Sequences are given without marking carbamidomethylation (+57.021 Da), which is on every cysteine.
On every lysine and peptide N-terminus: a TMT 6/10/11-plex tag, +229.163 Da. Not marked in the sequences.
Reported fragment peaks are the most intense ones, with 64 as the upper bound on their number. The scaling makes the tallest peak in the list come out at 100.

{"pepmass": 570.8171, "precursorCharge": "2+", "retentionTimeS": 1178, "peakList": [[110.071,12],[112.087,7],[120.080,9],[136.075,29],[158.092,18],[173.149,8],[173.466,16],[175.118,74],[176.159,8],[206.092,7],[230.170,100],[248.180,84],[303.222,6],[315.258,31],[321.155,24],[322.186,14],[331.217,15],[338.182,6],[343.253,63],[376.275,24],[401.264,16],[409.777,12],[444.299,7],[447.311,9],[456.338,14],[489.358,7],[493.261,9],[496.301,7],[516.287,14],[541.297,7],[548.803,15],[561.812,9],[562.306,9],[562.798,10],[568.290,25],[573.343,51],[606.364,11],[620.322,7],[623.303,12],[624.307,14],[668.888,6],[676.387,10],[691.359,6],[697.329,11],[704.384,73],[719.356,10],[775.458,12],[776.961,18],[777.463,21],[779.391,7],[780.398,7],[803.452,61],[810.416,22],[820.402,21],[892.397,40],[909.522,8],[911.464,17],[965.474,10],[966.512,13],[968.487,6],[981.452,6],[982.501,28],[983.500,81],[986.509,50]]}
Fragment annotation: 230.170 tag ion, 175.118 y1, 704.384 b4, 803.452 b5, 573.343 b3, 136.075 immonium Y, 568.290 y4, 321.155 y2-17, 810.416 y6, 158.092 y1-17, 331.217 b1, 966.512 b6, 775.458 a5, 697.329 y5, 676.387 a4, 562.306 prec-17^2, 561.812 prec-18^2, 112.087 immonium R-17, 444.299 b2, 303.222 a1, 338.182 y2
Proposed peptide: TIEMVYR, confident
Modified residues: only the fixed ones
Molecular formula: C48[13C]4H86N11[15N]O14S
Calculated mass: 1139.6212 Da
Matched intensity: 43%
Backbone bonds with an ion: 6 of 6
Source protein: Cysteine synthase 1 (CTHT_0069910, G0SHG2)
Residues: 295-301
Protein's organism: Chaetomium thermophilum

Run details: Species sampled: Thermochaetoides thermophila. Sample details: strain: CGMCC 3.17990; material: mycelium; medium: CCM medium; time: 3 days growth; temperature: 30, 50 and 55 °C mixed in one TMT set; fraction: 10. Protease: trypsin. MS instrument: Q Exactive Plus | fragmentation: HCD.